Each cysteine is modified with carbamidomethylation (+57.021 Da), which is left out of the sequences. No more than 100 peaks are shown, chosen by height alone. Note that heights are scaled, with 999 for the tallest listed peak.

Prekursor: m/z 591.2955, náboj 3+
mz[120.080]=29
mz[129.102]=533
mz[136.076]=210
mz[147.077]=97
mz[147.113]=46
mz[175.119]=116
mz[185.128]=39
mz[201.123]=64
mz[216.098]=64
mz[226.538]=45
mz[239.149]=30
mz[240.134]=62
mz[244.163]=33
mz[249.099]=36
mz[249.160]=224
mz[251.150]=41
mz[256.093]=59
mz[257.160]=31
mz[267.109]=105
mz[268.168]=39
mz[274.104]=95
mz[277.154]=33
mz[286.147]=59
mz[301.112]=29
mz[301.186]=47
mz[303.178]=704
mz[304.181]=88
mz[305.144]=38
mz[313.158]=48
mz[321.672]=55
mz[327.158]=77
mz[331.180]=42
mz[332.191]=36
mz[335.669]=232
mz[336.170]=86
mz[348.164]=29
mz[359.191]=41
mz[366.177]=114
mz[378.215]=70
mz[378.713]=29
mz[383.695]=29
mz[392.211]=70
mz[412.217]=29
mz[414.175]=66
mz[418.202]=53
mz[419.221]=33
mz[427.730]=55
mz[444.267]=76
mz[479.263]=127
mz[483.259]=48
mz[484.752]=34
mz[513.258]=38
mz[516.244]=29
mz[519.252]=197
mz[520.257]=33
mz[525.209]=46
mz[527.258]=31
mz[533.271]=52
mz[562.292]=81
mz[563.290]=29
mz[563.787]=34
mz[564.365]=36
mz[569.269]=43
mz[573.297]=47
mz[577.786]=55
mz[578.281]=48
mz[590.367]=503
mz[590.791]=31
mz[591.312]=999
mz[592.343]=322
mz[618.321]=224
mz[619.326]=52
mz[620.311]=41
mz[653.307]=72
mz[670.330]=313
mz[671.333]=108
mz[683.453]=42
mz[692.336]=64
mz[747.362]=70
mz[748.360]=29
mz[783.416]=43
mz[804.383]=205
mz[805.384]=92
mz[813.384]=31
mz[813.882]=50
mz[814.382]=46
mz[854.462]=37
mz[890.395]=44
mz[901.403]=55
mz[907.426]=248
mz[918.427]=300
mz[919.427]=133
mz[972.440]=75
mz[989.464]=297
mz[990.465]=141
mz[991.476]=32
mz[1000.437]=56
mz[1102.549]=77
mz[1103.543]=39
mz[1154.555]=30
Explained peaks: b2-H2O++ = 120.08 | y1 = 175.12 | int(LA) = 185.13 | int(VT) = 201.12 | b2-H2O = 239.15 | b2-NH3 = 240.13 | int(EH-H2O) = 249.10 | int(HL) = 251.15 | b2 = 257.16 | int(EH) = 267.11 | y2-NH3 = 286.15 | int(NGE) = 301.11 | y2 = 303.18 | y2 isotope = 304.18 | b5-NH3++ = 327.16 | b5++ = 335.67 | b5++ isotope = 336.17 | b6-NH3++ = 383.70 | b6++ = 392.21 | int(FEH) = 414.18 | y3 = 418.20 | b7++ = 427.73 | b8++ = 484.75 | b9++ = 513.26 | b4-NH3 = 516.24 | y4 = 519.25 | y4 isotope = 520.26 | int(FEHL) = 527.26 | b4 = 533.27 | b10-NH3++ = 569.27 | b10++ = 577.79 | y5 = 618.32 | y5 isotope = 619.33 | y11++ = 620.31 | b5-NH3 = 653.31 | b5 = 670.33 | b5 isotope = 671.33 | y6 = 747.36 | y6 isotope = 748.36 | b6 = 783.42 | y7 = 804.38 | y7 isotope = 805.38 | y14-H2O++ = 813.38 | y14-NH3++ = 813.88 | y14-NH3++ isotope = 814.38 | y8-NH3 = 901.40 | y8 = 918.43 | y8 isotope = 919.43 | y9-NH3 = 972.44 | y9 = 989.46 | y9 isotope = 990.47 | y9 2nd isotope = 991.48 | y10 = 1102.55 | y10 isotope = 1103.54 | b10 = 1154.56
Putative peptide: KQFEHLANGEVTDQR - 99%
Modifications: none; Monoisotopic mass: 1770.8649 Da; Precursor mass error: -0.1 ppm; Explained intensity: 51%; Backbone bonds with an ion: 12 of 14; Protein: Lysine--tRNA ligase (lysS, H9UDF1); Location: 39-53; Order not fixed by the main ion series: K1-Q2, F3-E4

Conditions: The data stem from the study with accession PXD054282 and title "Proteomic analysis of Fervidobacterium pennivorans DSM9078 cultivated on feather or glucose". The material is from Fervidobacterium pennivorans DSM 9078. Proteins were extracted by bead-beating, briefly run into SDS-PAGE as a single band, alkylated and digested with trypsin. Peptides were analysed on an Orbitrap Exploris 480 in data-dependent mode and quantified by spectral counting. Sample details: strain: DSM 9078; genome: CP003260. The proteins had been digested by trypsin. Spectrometer: Orbitrap Exploris 480.